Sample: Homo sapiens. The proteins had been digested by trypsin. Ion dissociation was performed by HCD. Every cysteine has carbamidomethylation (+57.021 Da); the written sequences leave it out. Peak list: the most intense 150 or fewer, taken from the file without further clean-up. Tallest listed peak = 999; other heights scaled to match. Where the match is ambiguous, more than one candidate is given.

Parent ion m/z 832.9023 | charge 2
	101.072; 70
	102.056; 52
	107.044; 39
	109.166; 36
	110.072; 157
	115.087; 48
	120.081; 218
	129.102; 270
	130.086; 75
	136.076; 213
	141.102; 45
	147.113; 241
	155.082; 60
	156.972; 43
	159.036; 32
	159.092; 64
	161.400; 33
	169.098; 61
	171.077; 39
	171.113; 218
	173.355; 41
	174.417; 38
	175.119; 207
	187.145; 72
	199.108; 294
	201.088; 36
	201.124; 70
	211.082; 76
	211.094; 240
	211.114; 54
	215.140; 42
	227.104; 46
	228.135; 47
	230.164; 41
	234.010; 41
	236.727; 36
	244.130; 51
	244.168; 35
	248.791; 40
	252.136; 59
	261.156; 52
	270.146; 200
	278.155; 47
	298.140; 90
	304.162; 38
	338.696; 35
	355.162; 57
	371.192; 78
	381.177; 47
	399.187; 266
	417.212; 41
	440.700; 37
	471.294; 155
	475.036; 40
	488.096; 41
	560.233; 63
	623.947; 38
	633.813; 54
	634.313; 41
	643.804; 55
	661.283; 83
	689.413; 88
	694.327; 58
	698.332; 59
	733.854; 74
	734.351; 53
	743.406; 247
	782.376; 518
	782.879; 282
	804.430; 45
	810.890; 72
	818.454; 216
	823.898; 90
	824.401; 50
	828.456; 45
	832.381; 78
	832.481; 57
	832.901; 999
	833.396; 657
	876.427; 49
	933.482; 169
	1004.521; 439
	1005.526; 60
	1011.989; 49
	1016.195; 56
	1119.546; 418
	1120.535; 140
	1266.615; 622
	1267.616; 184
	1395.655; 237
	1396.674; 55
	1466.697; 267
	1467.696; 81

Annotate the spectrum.
prec 2+ at 832.901, prec 2+ M+1 at 833.396, y11 at 1266.615, y14 2+ at 782.376, y9 at 1004.521, y10 at 1119.546, b2 at 199.108, y14 2+ M+1 at 782.879, y1-H2O at 129.102, y13 at 1466.697, b4 at 399.187, y1 at 147.113, y12 at 1395.655, a2 at 171.113, F immonium at 120.081, y7 at 818.454, b3 at 270.146, y11 M+1 at 1267.616, y8 at 933.482, prec-H2O 2+ at 823.898, int(PAQ(deam)) at 298.140, y6 at 689.413, b6 at 661.283, y13 M+1 at 1467.696, a4 at 371.192, y1-NH3 at 130.086, y13 2+ at 733.854, int(PAQ(deam)FD) at 560.233, int(PA) at 169.098, y9 M+1 at 1005.526, y12 2+ at 698.332, b3-H2O at 252.136, b13 2+ at 694.327, y11 2+ at 633.813, y13 2+ M+1 at 734.351, E immonium at 102.056, prec-H2O 2+ M+1 at 824.401, y2 at 278.155, b4-H2O at 381.177, int(PA-CO) at 141.102, y11 2+ M+1 at 634.313, int(AQ(deam)) at 201.088

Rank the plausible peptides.
TPAQ(deam)FDADELRAAMK
Est. probability: 99%